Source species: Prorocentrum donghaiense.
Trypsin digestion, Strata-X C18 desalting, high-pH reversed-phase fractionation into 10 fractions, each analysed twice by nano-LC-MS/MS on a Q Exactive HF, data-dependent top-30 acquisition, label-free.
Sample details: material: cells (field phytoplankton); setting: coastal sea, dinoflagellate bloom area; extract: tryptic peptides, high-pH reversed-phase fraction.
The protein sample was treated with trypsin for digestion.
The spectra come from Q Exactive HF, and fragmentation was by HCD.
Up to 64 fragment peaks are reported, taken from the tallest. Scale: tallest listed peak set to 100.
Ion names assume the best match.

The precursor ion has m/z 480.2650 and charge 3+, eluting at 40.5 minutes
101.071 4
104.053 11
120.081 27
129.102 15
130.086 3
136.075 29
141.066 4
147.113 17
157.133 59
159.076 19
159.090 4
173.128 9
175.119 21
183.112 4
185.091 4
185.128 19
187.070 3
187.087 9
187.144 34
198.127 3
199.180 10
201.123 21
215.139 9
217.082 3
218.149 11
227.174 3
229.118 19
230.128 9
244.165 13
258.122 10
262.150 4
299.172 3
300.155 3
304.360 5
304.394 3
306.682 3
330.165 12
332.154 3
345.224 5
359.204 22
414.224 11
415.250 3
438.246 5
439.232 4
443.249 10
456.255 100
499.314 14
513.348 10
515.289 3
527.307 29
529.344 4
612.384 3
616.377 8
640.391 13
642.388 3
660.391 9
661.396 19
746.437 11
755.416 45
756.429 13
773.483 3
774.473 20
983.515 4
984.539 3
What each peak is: y(1) 175.119, y(2) 262.150, y(3) 359.204, y(4) 456.255, b(3) 414.224, b(4) 527.307, b(5) 640.391, b(6) 755.416, y(4)-18 438.246, y(4)-17 439.232, a(4) 499.314, Imm-W 159.090
Proposed sequence: RAWILDLDPPSR (confidence 99%)
PTMs: none; Monoisotopic mass: 1437.7728 Da; Explained intensity: 33%; Protein match: Uncharacterized protein (PCOR1329_LOCUS42221, A0ABN9TTK7); Residues: 52-63; Observed mass: 1437.773 Da; Residues the ladder does not order: R1-W3, L7-D8